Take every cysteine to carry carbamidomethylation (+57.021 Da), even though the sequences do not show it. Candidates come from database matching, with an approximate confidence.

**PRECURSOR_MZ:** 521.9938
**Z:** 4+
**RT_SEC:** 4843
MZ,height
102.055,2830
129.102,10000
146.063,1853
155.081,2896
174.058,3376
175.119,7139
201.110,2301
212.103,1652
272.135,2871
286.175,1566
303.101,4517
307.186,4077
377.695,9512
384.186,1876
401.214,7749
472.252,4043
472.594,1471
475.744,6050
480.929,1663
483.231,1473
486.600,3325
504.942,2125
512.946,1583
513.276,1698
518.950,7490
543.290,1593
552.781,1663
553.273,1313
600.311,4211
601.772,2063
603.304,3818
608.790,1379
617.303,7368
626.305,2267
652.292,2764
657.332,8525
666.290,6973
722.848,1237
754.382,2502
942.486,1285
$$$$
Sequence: RDGPGLERS(+79.97)PGEPGGAAPER - firm, 99%
PTMs: phosphorylation on S9
Elemental formula: C82H134N29O33P
Theoretical neutral mass: 2083.9436 Da
Mass error: +1.2 ppm
Cleavages seen: 10 of 19
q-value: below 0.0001
Precursor neutral mass: 2083.946 Da
Order taken from the database: R1-D2, G3-G5, L6-G11, P18-E19
Peak labels: y8++ at 377.695; y7 at 657.332; y3 at 401.214; b12-H3PO4++ at 617.303; y1 at 175.119; b12++ at 666.290; b9-H3PO4++ at 475.744; y6 at 600.311; y4 at 472.252; int(GP) at 155.081; b2 at 272.135; E immonium at 102.055; y8 at 754.382; y3++ at 201.110; b11++ at 601.772; y3-NH3 at 384.186; b11-H3PO4++ at 552.781; int(GPG) at 212.103; y5 at 543.290; b5 at 483.231; b15-H3PO4++ at 722.848

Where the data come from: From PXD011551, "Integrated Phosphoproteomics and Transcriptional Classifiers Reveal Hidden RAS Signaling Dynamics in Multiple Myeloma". Source species: Homo sapiens. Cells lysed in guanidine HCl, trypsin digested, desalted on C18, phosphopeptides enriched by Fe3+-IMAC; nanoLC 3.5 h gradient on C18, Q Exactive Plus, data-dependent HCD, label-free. Conditions of this sample: health: multiple myeloma; strain: MM.1S; extract: phosphopeptide enrichment (Fe3+-IMAC). Digested with trypsin. Mass spectrometer: Q Exactive Plus. Fragmentation method: HCD.